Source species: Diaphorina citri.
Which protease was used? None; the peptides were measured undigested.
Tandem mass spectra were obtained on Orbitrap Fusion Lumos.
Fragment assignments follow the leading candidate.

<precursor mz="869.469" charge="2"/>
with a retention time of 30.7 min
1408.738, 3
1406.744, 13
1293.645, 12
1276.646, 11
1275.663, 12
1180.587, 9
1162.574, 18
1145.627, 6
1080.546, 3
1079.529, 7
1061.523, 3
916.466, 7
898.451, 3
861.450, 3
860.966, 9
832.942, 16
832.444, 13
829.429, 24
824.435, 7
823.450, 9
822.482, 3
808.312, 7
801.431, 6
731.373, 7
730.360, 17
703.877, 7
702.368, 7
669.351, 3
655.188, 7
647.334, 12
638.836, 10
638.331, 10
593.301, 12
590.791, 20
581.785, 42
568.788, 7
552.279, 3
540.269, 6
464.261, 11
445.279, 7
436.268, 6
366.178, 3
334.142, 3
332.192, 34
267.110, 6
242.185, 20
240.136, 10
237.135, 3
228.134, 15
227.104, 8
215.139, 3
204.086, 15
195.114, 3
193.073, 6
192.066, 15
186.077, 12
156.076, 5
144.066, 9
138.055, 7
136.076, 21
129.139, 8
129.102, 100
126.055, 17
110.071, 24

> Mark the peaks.
H immonium (110.071) | Y immonium (136.076) | TL internal (215.139) | b2 (228.134) | VH internal (237.135) | LK internal (242.185) | HE internal (267.110) | y3 (332.192) | VHE internal (366.178) | a4 (436.268) | y4 (445.279) | b4 (464.261) | b9^2 (540.269) | b10-H2O^2 (581.785) | b10^2 (590.791) | b5 (593.301) | b11-H2O^2 (638.331) | b11-H2O^2+i (638.836) | b11^2 (647.334) | a6 (702.368) | b12^2 (703.877) | b6 (730.360) | a7 (801.431) | y7 (822.482) | b14-H2O^2 (823.450) | b7 (829.429) | b14^2 (832.444) | b14^2+i (832.942) | prec-NH3^2 (860.966) | b8-H2O (898.451) | b8 (916.466) | b9-H2O (1061.523) | b9 (1079.529) | y10 (1145.627) | b10-H2O (1162.574) | b10 (1180.587) | b11-H2O (1275.663) | b11-NH3 (1276.646) | b11 (1293.645) | b12 (1406.744)

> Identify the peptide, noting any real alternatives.
LNVHEHVSYTLLKEG-[Amidated]
Est. probability: 0.99
Lower-ranked matches: none

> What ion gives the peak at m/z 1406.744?
Assignment for m/z 1406.744: b12, i.e. the first 12 residues (LNVHEHVSYTLL), charge 1+.

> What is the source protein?
Succinate--CoA ligase [ADP-forming] subunit beta, mitochondrial (LOC103507361, A0A1S3CXT8), residues 35 to 49.

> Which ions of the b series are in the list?
b2, b4, b5, b6, b7, b8, b9, b10, b11, b12 and b14.

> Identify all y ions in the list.
y3, y4, y7 and y10.